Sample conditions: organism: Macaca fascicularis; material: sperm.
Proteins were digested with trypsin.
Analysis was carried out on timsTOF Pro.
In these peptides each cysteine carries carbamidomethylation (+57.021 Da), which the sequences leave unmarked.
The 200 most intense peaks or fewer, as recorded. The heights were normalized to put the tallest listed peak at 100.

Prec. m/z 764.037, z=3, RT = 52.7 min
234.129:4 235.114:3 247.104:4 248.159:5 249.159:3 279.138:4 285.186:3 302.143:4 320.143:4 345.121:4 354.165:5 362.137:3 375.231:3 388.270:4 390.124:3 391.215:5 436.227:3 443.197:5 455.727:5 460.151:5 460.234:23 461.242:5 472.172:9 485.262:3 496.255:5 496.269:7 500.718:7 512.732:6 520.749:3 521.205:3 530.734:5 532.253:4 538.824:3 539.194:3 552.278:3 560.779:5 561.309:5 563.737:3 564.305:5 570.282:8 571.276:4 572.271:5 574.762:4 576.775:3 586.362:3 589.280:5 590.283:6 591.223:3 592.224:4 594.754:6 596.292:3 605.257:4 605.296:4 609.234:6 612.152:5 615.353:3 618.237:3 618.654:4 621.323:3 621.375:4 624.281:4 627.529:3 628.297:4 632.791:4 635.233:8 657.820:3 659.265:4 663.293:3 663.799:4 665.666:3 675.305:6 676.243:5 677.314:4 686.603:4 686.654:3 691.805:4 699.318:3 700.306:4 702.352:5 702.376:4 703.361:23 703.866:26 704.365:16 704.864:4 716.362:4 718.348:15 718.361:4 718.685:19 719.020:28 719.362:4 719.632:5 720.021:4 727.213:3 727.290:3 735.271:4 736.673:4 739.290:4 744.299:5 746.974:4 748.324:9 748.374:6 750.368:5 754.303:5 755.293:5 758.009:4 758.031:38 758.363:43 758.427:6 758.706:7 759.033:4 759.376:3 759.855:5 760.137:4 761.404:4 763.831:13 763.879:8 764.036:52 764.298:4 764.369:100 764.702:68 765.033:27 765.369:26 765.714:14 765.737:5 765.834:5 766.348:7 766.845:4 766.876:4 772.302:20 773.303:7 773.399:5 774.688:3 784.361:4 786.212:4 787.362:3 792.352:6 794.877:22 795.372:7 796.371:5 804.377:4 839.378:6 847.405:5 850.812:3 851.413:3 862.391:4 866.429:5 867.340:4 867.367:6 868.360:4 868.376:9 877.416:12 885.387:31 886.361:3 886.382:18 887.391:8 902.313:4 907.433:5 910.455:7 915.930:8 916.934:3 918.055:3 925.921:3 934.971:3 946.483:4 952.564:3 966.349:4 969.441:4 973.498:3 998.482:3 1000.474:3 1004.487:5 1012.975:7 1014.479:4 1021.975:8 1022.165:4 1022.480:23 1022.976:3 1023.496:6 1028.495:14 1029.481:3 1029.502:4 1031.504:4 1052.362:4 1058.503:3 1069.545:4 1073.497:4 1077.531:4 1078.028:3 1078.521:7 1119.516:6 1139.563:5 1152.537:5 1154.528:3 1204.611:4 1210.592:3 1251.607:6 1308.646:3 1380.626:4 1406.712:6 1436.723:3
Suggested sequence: HPGMADYIPVAVEHAIEPDTK (confident, 99%)
Elemental formula: C102H156N26O32S
Theoretical neutral mass: 2289.1100 Da
Order not fixed by the main ion series: G3-D6, P18-D19, T20-K21
Assigned peaks: 235.114 b2, 248.159 y2, 443.197 b8++, 455.727 y8++, 460.234 y4, 461.242 y4 M+1, 496.269 internal PVAVE, 532.253 b10-H2O++, 560.779 y10-H2O++, 571.276 y5-H2O, 576.775 b11++, 589.280 y5, 591.223 b6-H2O, 596.292 y11-H2O++, 605.296 y11++, 609.234 b6, 702.352 y6, 703.361 y13++, 703.866 y13++ M+1, 704.365 y13++ M+2, 704.864 y13++ M+3, 718.348 y20+++, 718.685 y20+++ M+1, 719.020 y20+++ M+2, 754.303 b7-H2O, 758.031 prec-H2O+++, 758.363 prec-H2O+++ M+1, 764.036 prec+++, 764.369 prec+++ M+1, 764.702 prec+++ M+2, 765.033 prec+++ M+3, 772.302 b7, 773.303 b7 M+1, 773.399 y7, 794.877 b15++, 795.372 b15++ M+1, 851.413 b16++, 867.367 b8-H2O, 885.387 b8, 886.382 b8 M+1, 887.391 b8 M+2, 910.455 y8, 915.930 b17++, 1012.975 b19-H2O++, 1021.975 b19++, 1022.480 y9-NH3, 1028.495 y19++, 1152.537 b11, 1251.607 b12, 1308.646 y12, 1380.626 b13